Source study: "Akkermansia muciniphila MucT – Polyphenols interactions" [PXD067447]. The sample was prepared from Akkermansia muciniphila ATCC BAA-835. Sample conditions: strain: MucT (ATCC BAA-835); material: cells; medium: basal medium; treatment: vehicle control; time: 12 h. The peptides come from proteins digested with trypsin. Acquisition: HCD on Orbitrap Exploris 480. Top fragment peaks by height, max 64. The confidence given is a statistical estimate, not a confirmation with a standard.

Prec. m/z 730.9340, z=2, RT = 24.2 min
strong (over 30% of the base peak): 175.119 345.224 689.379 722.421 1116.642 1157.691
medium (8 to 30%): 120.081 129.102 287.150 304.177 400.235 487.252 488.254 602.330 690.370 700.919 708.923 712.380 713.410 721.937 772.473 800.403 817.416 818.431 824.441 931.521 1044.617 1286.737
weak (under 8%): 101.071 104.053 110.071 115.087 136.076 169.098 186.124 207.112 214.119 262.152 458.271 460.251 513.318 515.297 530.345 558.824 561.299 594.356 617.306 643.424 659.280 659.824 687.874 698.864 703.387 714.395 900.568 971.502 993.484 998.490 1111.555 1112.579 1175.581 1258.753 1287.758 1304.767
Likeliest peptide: FRLILEKTDVAR
Probability correct: 99%
Also possible: n/a
Modified residues: none; Calculated mass: 1459.8511 Da; Precursor error: +1.6 ppm; Bonds covered: 8 of 11; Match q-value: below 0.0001; Observed mass: 1459.853 Da; Residues whose order the peaks leave open: F1-R2, V10-A11
Interpreted peaks: 120.081 = imm(F), 175.119 = y1, 287.150 = b2-NH3, 304.177 = b2, 345.224 = y3, 400.235 = b3-NH3, 460.251 = y4, 513.318 = b4-NH3, 530.345 = b4, 558.824 = b9^2, 561.299 = y5, 643.424 = b5, 722.421 = parent-NH3^2, 772.473 = b6, 818.431 = y7, 900.568 = b7, 931.521 = y8, 1116.642 = b9, 1157.691 = y10, 1258.753 = a11, 1286.737 = b11